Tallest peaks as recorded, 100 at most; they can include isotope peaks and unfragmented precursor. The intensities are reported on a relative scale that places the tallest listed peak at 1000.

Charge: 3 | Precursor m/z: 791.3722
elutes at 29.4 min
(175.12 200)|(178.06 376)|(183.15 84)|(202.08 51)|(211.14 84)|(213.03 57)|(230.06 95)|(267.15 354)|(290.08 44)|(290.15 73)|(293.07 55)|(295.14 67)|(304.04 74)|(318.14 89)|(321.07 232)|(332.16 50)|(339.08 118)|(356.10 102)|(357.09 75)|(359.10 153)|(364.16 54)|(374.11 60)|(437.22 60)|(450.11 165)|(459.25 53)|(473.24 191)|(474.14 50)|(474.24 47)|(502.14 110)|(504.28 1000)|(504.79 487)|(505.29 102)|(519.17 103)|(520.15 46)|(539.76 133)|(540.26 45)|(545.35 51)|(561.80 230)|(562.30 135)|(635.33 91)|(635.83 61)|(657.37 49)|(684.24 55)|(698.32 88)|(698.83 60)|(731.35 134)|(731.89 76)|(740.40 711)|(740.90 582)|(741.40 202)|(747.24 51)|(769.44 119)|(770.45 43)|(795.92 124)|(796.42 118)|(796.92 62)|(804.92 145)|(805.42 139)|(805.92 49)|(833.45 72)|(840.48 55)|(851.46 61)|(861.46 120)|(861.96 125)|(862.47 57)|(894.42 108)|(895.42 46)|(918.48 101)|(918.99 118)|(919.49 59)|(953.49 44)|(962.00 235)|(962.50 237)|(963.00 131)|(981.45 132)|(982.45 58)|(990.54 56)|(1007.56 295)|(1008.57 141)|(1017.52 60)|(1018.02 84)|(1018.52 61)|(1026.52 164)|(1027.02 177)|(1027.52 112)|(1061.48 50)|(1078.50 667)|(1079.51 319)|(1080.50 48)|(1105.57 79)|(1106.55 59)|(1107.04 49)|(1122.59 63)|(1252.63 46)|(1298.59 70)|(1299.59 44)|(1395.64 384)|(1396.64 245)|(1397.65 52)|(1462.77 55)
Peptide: C(cam)C(cam)ESNLEPLFN(deam)GYIETLRR
How sure: 0.99
Modified residues: carbamidomethylation on C1, carbamidomethylation on C2 and deamidation on N11
Formula: C101H158N28O34S2
Cleavages seen: 11 of 18
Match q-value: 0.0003
Order not shown by the fragments: P8-L9, G12-E15, T16-R18
Marked peaks: 175.12 -> y1, 183.15 -> internal PL-CO, 202.08 -> internal SN, 211.14 -> internal PL, 290.08 -> internal C(cam)E, 293.07 -> a2, 321.07 -> b2, 450.11 -> b3, 473.24 -> internal PLFN(deam), 474.24 -> internal PLFN(deam) iso1, 504.28 -> y8++, 504.79 -> y8++ iso1, 505.29 -> y8++ iso2, 545.35 -> y4, 561.80 -> y9++, 562.30 -> y9++ iso1, 635.33 -> y10++, 635.83 -> y10++ iso1, 657.37 -> y5-NH3, 731.89 -> y12-NH3++, 740.40 -> y12++, 740.90 -> y12++ iso1, 741.40 -> y12++ iso2, 747.24 -> b6-NH3, 795.92 -> y13-H2O++, 796.42 -> y13-H2O++ iso1, 796.92 -> y13-H2O++ iso2, 804.92 -> y13++, 805.42 -> y13++ iso1, 805.92 -> y13++ iso2, 861.46 -> y14++, 861.96 -> y14++ iso1, 862.47 -> y14++ iso2, 918.48 -> y15++, 918.99 -> y15++ iso1, 919.49 -> y15++ iso2, 953.49 -> y16-NH3++, 962.00 -> y16++, 962.50 -> y16++ iso1, 963.00 -> y16++ iso2, 990.54 -> y8-NH3, 1007.56 -> y8, 1008.57 -> y8 iso1, 1017.52 -> y17-H2O++, 1018.02 -> y17-NH3++, 1018.52 -> y17-NH3++ iso1, 1026.52 -> y17++, 1027.02 -> y17++ iso1, 1027.52 -> y17++ iso2, 1105.57 -> y9-NH3, 1122.59 -> y9, 1252.63 -> y10-NH3, 1462.77 -> y12-NH3

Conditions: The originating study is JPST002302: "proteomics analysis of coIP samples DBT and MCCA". Sample from Mus musculus. Sample conditions: treatment: anti-MCCA antibody pull-down. Protein cleavage by trypsin. MS/MS on Q Exactive, fragmentation by HCD.